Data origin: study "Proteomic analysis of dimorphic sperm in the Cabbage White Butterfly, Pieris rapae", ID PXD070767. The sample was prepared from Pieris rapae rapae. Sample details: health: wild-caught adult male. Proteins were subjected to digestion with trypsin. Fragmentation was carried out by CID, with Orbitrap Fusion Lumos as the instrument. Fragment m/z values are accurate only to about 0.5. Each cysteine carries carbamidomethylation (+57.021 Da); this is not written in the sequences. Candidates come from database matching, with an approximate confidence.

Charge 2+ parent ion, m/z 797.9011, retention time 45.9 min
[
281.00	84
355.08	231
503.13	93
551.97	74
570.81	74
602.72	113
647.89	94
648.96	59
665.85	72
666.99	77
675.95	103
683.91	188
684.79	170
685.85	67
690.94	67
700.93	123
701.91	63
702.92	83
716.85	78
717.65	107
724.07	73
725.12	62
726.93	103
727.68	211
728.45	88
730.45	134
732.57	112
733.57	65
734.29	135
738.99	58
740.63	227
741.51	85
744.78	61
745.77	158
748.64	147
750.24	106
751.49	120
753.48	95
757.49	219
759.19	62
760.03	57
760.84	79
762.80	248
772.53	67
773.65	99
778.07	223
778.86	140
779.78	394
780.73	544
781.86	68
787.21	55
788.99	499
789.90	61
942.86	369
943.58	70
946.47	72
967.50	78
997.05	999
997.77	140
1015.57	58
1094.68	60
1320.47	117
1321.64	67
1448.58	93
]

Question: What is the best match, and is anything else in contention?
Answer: KDEFETDNDLLKK, probability 0.98

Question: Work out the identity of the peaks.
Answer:
788.99	prec-H2O++
355.08	b3-H2O
730.45	y6
1320.47	b11
750.24	b6
1448.58	b12
503.13	b4-NH3
946.47	y8
1321.64	b11 isotope